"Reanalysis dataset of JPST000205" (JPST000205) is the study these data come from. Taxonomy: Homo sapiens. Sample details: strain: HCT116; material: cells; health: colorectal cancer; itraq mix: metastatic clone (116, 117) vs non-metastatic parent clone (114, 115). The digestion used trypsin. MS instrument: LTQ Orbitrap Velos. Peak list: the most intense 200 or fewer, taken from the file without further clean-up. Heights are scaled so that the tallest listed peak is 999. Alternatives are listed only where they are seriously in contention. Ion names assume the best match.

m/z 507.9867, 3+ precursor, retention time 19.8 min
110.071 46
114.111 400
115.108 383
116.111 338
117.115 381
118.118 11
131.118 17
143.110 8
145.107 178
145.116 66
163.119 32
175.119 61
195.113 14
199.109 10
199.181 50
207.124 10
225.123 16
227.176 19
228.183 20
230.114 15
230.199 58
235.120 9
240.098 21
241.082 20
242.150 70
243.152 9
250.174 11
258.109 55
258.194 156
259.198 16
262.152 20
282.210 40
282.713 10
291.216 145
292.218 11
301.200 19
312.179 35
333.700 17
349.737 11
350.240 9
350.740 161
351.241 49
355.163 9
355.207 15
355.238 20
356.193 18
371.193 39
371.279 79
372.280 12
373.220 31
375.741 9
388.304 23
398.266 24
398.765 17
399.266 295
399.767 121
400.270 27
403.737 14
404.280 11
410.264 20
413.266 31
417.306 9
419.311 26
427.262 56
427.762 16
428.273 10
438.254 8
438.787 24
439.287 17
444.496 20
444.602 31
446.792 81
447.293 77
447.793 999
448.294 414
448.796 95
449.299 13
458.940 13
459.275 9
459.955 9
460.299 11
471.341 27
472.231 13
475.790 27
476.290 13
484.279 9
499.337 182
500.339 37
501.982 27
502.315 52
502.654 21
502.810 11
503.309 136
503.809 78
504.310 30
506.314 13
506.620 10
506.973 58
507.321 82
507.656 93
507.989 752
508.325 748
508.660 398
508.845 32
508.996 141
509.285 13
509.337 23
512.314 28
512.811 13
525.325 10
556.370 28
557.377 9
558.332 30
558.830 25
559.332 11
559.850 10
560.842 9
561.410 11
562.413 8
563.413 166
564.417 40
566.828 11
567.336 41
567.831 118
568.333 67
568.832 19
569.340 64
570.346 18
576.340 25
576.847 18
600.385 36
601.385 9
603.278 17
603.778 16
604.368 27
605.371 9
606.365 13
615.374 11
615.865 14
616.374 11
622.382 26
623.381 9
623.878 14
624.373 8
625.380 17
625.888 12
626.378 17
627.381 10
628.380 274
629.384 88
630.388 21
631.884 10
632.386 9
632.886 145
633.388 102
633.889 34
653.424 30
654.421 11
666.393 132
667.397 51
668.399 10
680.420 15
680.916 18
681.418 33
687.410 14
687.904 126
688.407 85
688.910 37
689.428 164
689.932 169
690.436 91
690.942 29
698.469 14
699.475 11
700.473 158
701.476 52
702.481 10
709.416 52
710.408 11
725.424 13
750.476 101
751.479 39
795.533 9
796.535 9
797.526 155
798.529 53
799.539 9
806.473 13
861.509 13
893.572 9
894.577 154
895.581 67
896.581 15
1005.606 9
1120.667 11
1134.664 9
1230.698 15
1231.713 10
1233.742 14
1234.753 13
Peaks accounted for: 291.22 [y(1) +K[iTRAQ4plex]] | 563.41 [y(2) +K[iTRAQ4plex]] | 282.21 [y(2)++] | 700.47 [y(3) +H] | 350.74 [y(3)++] | 797.53 [y(4) +P] | 399.27 [y(4)++] | 894.58 [y(5) +P] | 447.79 [y(5)++] | 512.31 [y(6)++ +E] | 576.34 [y(7)++ +Q] | 632.89 [y(8)++ +I] | 258.19 [b(1) +[iTRAQ4plex]-I] | 371.28 [b(2) +I] | 499.34 [b(3) +Q] | 628.38 [b(4) +E] | 1005.61 [y(6)-H2O] | 503.31 [y(6)-H2O++] | 567.34 [y(7)-H2O++] | 567.83 [y(7)-NH3++] | 623.88 [y(8)-H2O++] | 230.20 [a(1)] | 471.34 [a(3)] | 600.39 [a(4)] | 501.98 [precursor-H2O+++] | 502.32 [precursor-NH3+++] | 507.99 [precursor+++] | 195.11 [internal PP] | 207.12 [internal PH-CO] | 230.11 [internal QE-CO] | 235.12 [internal PH] | 240.10 [internal QE-H2O] | 242.15 [internal IQ] | 258.11 [internal QE] | 355.16 [internal QEP] | 371.19 [internal IQE] | 410.26 [internal HK[iTRAQ4plex]] | 507.32 [internal PHK[iTRAQ4plex]] | 604.37 [internal PPHK[iTRAQ4plex]] | 110.07 [immonium H] | 145.11 [intact tag] | 114.11 [reporter ion] | 115.11 [reporter ion] | 116.11 [reporter ion] | 117.12 [reporter ion] | 118.12 [reporter ion isotope] | 243.15 [internal IQ isotope] | 259.20 [b(1) isotope] | 282.71 [y(2)++ isotope] | 292.22 [y(1) isotope] | 351.24 [y(3)++ isotope] | 372.28 [b(2) isotope] | 399.77 [y(4)++ isotope] | 400.27 [y(4)++ 2nd isotope] | 448.29 [y(5)++ isotope] | 448.80 [y(5)++ 2nd isotope] | 449.30 [y(5)++ 3rd isotope] | 500.34 [b(3) isotope] | 502.65 [precursor-NH3+++ isotope] | 503.81 [y(6)-H2O++ isotope] | 504.31 [y(6)-H2O++ 2nd isotope] | 508.33 [precursor+++ isotope] | 508.66 [precursor+++ 2nd isotope] | 509.00 [precursor+++ 3rd isotope] | 512.81 [y(6)++ isotope] | 564.42 [y(2) isotope] | 568.33 [y(7)-NH3++ isotope] | 568.83 [y(7)-NH3++ 2nd isotope] | 576.85 [y(7)++ isotope] | 601.39 [a(4) isotope] | 605.37 [internal PPHK[iTRAQ4plex] isotope] | 624.37 [y(8)-H2O++ isotope] | 629.38 [b(4) isotope] | 630.39 [b(4) 2nd isotope] | 633.39 [y(8)++ isotope] | 633.89 [y(8)++ 2nd isotope] | 701.48 [y(3) isotope] | 702.48 [y(3) 2nd isotope] | 798.53 [y(4) isotope] | 799.54 [y(4) 2nd isotope] | 895.58 [y(5) isotope] | 896.58 [y(5) 2nd isotope]
Best candidate: [iTRAQ4plex]-IIQEPPHK[iTRAQ4plex]K[iTRAQ4plex]
Probability correct: 0.99
Competing matches: none found
Modified residues: an iTRAQ 4-plex tag on the N-terminus, an iTRAQ 4-plex tag on K8 and an iTRAQ 4-plex tag on K9; Calculated monoisotopic mass: 1520.9404 Da; Mass error: -1.4 ppm; Share of listed intensity explained: 75%; Bonds covered: 8 of 8; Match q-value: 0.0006; Protein match: Transcription elongation regulator 1 (TCERG1, O14776); Precursor neutral mass: 1520.938 Da; Residues whose order the peaks leave open: none